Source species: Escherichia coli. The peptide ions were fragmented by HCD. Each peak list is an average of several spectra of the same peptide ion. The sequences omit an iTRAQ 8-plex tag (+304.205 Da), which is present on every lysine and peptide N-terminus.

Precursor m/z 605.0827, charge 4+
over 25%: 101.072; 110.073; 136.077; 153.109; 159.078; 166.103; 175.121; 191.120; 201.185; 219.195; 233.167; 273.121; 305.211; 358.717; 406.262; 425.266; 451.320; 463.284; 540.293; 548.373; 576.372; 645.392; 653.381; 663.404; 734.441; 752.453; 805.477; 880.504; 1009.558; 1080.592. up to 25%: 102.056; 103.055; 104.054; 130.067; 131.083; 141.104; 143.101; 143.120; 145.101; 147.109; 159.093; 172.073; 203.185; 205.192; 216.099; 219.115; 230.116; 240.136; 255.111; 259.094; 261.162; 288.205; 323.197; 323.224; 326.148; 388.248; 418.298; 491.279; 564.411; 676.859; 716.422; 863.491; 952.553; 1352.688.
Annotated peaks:
mz,ion
175.121,y1 +R
288.205,y2 +L
425.266,y3 +H
540.293,y4 +D
653.381,y5 +I
752.453,y6 +V
880.504,y7 +Q
1009.558,y8 +E
1080.592,y9 +A
1352.688,y12 +GNT
676.859,y12 2+
406.262,b1 +T
463.284,b2 +G
576.372,b3 +I
663.404,b4 +S
734.441,b5 +A
805.477,b6 +A
952.553,b7 +F
863.491,y7-NH3
645.392,b4-H2O
716.422,b5-H2O
548.373,a3
131.083,int(SA-CO)
159.078,int(SA)
172.073,int(GN)
191.120,int(AF-CO)
216.099,int(NT)
219.115,int(AF)
230.116,int(SAA)
233.167,int(FL-CO)
255.111,int(GNT-H2O)
261.162,int(FL)
273.121,int(GNT)
101.072,imm(Q)
102.056,imm(E)
110.073,imm(H)
305.211,intact tag
Proposed sequence: TGISAAFLGNTAEQVIDHLR
Confidence in the match: 99%
Molecular formula: C99[13C]7H173N30[15N]O33 | Calculated monoisotopic mass: 2416.3017 Da | Matched intensity: 67% | Backbone bonds with an ion: 17 of 19 | Source protein: Universal stress protein E (uspE, P0AAC0) | Residues: 274-293 | Protein's organism: Escherichia coli | Stretches of unproven order: G9-T11